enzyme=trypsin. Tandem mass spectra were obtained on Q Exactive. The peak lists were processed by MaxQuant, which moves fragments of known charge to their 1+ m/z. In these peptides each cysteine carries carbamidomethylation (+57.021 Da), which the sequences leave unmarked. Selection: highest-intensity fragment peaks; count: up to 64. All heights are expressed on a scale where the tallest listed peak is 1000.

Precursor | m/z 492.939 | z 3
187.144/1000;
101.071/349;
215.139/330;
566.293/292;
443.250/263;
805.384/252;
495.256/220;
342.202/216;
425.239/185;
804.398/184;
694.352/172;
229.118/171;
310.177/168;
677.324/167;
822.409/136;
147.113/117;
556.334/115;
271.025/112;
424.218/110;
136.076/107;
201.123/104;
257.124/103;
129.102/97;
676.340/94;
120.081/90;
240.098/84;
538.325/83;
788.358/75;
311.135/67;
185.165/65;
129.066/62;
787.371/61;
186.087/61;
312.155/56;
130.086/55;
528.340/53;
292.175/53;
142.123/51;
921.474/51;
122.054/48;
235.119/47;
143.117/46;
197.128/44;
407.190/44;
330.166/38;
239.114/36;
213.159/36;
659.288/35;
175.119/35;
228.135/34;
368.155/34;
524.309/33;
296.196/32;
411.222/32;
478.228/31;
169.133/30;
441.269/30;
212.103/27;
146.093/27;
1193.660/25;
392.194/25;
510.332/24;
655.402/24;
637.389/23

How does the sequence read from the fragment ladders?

With m/z 492.939 and charge 3+, the precursor has a neutral mass of 1475.795 Da.

From a start of water plus a proton (19.018), the y ions read from the C-terminal end:
y1 147.113: +128.095 = K
y2 310.177: +163.064 = Y
y3 424.218: +114.041 = N
y4 495.256: +71.038 = A
y5 566.293: +71.037 = A
y6 694.352: +128.059 = Q
y7 822.409: +128.057 = Q
y8 921.474: +99.065 = V
From the end of the y ladder to the whole peptide (MH+): 555.33 = an unresolved gap

b ladder, starting at 1.007 for a proton, read from the N-terminus:
b2 215.139: +214.132 = tentatively L/I + T, order unknown
b4 443.250: +228.111 = tentatively D + L/I, or E + V, or M + P, order unknown
b5 556.334: +113.084 = L/I
b6 655.402: +99.068 = V

That gives <gap 214.132><gap 228.111>LVQQAANYK; these steps do not settle the rest. Each L may be isoleucine.

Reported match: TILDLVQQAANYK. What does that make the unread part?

214.132 = TI (calculated 214.132)
228.111 = LD (calculated 228.111)
Its calculated mass is 1475.798 Da, and the precursor gives 1475.795.

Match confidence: 98%
Fragment annotation: imm Q (101.071) | y1-H2O (129.102) | y1-NH3 (130.086) | imm Y (136.076) | y1 (147.113) | internal LV-CO (185.165) | internal AN (186.087) | a2 (187.144) | b2-H2O (197.128) | internal LD-CO (201.123) | internal LV (213.159) | b2 (215.139) | internal VQ (228.135) | internal LD (229.118) | internal QQ (257.124) | y2 (310.177) | internal ILD (342.202) | y3-NH3 (407.190) | y3 (424.218) | b4-H2O (425.239) | internal LDLV (441.269) | b4 (443.250) | y4-NH3 (478.228) | y4 (495.256) | a5 (528.340) | b5-H2O (538.325) | b5 (556.334) | y5 (566.293) | b6-H2O (637.389) | b6 (655.402) | y6-NH3 (677.324) | y6 (694.352) | y7-NH3 (805.384) | y7 (822.409) | y8 (921.474)